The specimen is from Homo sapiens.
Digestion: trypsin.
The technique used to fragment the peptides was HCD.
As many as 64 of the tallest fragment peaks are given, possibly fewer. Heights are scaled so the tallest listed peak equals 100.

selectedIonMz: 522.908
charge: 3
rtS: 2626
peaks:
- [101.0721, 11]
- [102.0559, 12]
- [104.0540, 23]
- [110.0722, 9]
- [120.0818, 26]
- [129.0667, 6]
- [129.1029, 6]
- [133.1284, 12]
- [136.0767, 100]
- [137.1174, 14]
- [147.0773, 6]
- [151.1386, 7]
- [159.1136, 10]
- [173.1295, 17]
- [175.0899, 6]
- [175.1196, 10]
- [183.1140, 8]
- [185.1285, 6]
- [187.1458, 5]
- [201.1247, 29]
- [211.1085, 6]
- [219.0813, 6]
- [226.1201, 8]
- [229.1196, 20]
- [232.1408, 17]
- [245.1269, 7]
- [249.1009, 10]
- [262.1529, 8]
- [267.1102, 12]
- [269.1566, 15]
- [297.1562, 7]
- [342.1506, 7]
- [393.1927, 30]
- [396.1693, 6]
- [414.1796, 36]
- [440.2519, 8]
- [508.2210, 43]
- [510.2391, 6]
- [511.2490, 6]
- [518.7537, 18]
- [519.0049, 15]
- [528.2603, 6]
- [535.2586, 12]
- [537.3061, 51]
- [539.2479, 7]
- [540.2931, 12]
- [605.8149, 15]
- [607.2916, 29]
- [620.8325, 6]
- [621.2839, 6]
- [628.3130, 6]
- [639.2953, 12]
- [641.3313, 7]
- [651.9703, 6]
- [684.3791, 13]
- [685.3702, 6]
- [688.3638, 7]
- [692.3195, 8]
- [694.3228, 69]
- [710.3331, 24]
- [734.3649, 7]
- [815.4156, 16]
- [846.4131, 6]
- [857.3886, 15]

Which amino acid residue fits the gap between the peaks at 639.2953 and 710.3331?
The separation is 71.0378, consistent with alanine (A) at residue mass 71.0371.

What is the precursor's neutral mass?
Subtract 1.00728 from the m/z and multiply the result by 3: 1565.702 Da.

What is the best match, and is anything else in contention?
EHFPQAYSVDMSR, confident

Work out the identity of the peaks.
y1 175.1196; y2 262.1529; y3 393.1927; y4 508.2210; y5 607.2916; y6 694.3228; y7 857.3886; b2 267.1102; b3 414.1796; b5 639.2953; b6 710.3331; y2-NH3 245.1269; b2-H2O 249.1009; b3-H2O 396.1693; b5-H2O 621.2839; b6-H2O 692.3195; a1 102.0559; int MS 219.0813; int PQ 226.1201; int PQA 297.1562; immonium Q 101.0721; immonium M 104.0540; immonium H 110.0722; immonium F 120.0818; immonium Y 136.0767

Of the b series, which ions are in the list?
b2, b3, b5 and b6.

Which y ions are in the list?
y1, y2, y3, y4, y5, y6 and y7.

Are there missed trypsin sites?
Zero.

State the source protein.
Tyrosine-protein phosphatase non-receptor type 23 (PTPN23, Q9H3S7), residues 159 to 171.